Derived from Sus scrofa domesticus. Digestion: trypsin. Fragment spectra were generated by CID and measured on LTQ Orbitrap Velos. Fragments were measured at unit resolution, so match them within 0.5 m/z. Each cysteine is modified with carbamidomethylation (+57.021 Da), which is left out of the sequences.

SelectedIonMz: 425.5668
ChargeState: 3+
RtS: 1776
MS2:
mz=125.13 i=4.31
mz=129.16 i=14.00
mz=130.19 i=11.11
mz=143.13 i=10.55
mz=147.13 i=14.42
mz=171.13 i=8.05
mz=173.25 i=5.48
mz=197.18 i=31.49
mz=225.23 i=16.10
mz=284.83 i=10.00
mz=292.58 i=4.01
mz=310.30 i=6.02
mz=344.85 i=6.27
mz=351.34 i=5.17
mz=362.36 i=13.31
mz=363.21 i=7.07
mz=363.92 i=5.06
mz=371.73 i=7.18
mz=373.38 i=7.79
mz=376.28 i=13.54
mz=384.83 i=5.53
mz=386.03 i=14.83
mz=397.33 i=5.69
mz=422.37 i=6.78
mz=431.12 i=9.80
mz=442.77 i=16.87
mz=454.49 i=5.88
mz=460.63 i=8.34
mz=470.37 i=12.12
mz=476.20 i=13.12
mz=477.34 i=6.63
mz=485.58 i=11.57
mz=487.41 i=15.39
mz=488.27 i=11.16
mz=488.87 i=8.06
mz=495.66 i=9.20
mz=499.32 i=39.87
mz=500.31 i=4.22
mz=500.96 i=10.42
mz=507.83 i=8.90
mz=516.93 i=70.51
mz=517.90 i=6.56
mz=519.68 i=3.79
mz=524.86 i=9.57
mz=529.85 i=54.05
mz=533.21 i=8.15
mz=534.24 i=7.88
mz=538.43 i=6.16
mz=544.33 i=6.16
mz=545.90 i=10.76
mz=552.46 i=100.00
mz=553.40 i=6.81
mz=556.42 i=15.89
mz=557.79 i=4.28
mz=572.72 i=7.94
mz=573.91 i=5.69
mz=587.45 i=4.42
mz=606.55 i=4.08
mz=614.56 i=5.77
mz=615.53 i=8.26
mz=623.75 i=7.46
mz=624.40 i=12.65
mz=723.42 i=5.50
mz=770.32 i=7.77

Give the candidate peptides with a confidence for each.
ELGDHVHNLIK
Probability correct: 99%
Other possibilities: none

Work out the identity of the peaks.
129.16 y1-H2O; 147.13 y1; 225.23 b2-H2O; 362.36 y6++; 373.38 y3; 431.12 y7++; 442.77 b8-H2O++; 470.37 y4-NH3; 487.41 y4; 499.32 b9-H2O++; 516.93 y9++; 552.46 b5; 553.40 b5 M+1; 624.40 y5; 723.42 y6

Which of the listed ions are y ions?
y1, y3, y4, y5, y6, y7 and y9.

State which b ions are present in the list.
b5.